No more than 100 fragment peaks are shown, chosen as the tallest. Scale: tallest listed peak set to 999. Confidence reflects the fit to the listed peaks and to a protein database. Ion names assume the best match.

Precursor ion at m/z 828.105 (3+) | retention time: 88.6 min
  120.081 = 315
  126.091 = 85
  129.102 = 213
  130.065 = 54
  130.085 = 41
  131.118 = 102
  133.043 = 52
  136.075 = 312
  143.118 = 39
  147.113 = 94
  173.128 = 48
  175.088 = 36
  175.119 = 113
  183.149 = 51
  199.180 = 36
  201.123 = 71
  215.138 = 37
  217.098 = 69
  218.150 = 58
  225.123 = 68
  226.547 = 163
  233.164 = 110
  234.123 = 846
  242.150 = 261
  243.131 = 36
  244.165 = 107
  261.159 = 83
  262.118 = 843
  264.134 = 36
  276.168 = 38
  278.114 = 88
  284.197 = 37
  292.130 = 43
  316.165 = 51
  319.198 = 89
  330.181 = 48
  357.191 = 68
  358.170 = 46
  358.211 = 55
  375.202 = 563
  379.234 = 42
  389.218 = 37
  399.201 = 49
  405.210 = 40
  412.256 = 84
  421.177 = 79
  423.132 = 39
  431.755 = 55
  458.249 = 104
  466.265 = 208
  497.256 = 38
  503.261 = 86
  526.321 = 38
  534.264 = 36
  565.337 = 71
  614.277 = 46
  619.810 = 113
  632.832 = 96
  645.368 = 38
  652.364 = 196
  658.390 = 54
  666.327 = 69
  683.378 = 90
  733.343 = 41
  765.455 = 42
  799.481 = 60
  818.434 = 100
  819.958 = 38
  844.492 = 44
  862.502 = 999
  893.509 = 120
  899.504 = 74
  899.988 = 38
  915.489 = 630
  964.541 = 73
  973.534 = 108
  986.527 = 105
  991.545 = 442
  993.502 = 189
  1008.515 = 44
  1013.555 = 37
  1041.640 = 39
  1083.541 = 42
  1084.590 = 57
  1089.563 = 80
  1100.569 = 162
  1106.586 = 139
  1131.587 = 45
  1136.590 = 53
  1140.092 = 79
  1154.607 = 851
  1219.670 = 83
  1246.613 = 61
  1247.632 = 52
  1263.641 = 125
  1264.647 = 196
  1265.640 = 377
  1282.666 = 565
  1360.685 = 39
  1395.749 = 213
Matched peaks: y1 (175.12); y7 (818.43); y8 (915.49); y8 2+ (458.25); y9 (986.53); y10 (1100.57); y11 (1263.64); b2 (261.16); b8 (993.50); b8 2+ (497.26); b9 (1106.59); b10 (1219.67); y10-NH3 (1083.54); y11-NH3 (1246.61); b9-NH3 (1089.56); a2 (233.16); imm(F) (120.08); imm(Y) (136.08)
Proposed sequence: FLFKVDNEIIYNAPSSNLLER
Match probability: 90%
Monoisotopic mass: 2481.2904 Da; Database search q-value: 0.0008; Organism: Fervidobacterium pennivorans; Neutral mass: 2481.293 Da
Likely also present: NFIQYEPISVFTAK/2 at m/z 828.93, with y1 (147.11); y2 (218.15); b2 (262.12); y3 (319.20); b3 (375.20); y4 (466.27); b4 (503.26); y5 (565.34); y6 (652.36); b5 (666.33); y7 (765.46); y8 (862.50); y9 (991.55); y10 (1154.61); y11 (1282.67); y12 (1395.75)

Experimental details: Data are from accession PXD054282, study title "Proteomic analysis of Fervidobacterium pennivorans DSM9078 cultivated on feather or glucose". The sample derives from Fervidobacterium pennivorans DSM 9078. Conditions of this sample: strain: DSM 9078; genome: CP003260. The digesting enzyme was trypsin. Measured on Orbitrap Exploris 480.